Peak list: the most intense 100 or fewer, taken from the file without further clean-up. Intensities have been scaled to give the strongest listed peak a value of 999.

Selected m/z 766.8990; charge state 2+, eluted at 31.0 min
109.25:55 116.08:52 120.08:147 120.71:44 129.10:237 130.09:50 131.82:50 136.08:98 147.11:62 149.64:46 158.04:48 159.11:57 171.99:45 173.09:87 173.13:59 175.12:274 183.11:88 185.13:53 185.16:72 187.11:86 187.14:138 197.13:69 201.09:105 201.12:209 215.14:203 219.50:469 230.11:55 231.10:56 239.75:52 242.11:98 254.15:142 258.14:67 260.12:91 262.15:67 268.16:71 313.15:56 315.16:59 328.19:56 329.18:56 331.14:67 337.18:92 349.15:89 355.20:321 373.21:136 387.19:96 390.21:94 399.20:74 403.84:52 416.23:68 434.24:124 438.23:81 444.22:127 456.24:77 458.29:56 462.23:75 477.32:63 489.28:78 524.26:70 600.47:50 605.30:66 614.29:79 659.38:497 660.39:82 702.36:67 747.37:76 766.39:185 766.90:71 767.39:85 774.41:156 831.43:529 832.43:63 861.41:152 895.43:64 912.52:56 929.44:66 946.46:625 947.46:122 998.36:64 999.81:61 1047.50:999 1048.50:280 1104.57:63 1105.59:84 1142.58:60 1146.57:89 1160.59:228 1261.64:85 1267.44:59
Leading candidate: LSATLTDGDGLVQSR, 99%
Calculated mass: 1531.7842 Da | Matched intensity: 58% | Backbone bonds with an ion: 12 of 14 | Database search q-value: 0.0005 | Measured neutral mass: 1531.783 Da
Assigned peaks:
173.09 int. AT
173.13 a2+
175.12 y1+
183.11 b2-H2O+
187.14 int. TL-CO
197.13 int. TL-H2O
201.12 b2+
215.14 int. TL
242.11 int. SAT-H2O
254.15 b3-H2O+
260.12 int. SAT
262.15 y2+
315.16 int. VQS
355.20 b4-H2O+
373.21 b4+
387.19 int. LTDG
390.21 y3+
489.28 y4+
524.26 y10++
659.38 y6+
660.39 y6+ M+1
702.36 b7+
766.90 prec++
774.41 y7+
831.43 y8+
832.43 y8+ M+1
929.44 y9-NH3+
946.46 y9+
947.46 y9+ M+1
1047.50 y10+
1048.50 y10+ M+1
1142.58 y11-H2O+
1160.59 y11+
1261.64 y12+

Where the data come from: Sample conditions: organism: Homo sapiens; material: ancient dental calculus; protein fraction: insoluble (GuHCl). Enzymatic digestion was performed using trypsin.